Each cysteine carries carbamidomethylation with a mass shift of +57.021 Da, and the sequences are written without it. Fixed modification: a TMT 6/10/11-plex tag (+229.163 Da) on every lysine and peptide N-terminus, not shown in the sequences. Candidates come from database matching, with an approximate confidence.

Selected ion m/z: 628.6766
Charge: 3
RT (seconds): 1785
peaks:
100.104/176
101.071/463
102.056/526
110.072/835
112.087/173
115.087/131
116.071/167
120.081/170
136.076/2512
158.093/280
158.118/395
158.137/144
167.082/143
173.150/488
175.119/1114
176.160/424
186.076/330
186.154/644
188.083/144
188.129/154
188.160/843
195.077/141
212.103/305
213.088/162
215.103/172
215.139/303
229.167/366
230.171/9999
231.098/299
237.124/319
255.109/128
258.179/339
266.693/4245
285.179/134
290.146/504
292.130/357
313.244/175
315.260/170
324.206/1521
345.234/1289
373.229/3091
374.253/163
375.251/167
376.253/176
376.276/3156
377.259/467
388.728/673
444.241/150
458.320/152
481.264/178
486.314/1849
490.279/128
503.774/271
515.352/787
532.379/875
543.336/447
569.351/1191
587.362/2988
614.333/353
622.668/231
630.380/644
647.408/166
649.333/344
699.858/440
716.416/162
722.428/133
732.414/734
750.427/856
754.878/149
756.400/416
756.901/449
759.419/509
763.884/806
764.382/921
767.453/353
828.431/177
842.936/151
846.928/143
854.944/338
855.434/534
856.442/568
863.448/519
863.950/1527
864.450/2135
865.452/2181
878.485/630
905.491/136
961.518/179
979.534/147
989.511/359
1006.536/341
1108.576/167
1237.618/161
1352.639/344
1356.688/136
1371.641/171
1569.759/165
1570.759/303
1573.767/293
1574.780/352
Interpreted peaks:
376.276 y1
532.379 y2
266.693 y2++
647.408 y3
324.206 y3++
388.728 y4++
905.491 y5
1006.536 y6
503.774 y6++
649.333 y8++
699.858 y9++
756.400 y10++
373.229 b1
486.314 b2
587.362 b3
750.427 b4
878.485 b5
979.534 b6
1108.576 b7
1237.618 b8
1352.639 b9
754.878 b10++
515.352 y2-NH3
258.179 y2-NH3++
630.380 y3-NH3
759.419 y4-NH3
444.241 y5-H2O++
989.511 y6-NH3
569.351 b3-H2O
732.414 b4-H2O
961.518 b6-H2O
345.234 a1
458.320 a2
722.428 a4
622.668 precursor-H2O+++
213.088 int(TE-H2O)
215.139 int(LT)
231.098 int(TE)
292.130 int(YQ)
101.071 immonium Q
102.056 immonium E
112.087 immonium R-NH3
136.076 immonium Y
230.171 tag ion
756.901 y10++ 13C
Ranked matches:
1. E(+14.02)LTYQTEEDRK, probability 0.90
Chemical formula: C76[13C]8H136N18[15N]2O28 | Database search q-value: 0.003 | Precursor neutral mass: 1883.008 Da | Residues whose order the peaks leave open: none

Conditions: organism=Mus musculus. Digestion enzyme: trypsin. Acquired on Q Exactive with HCD.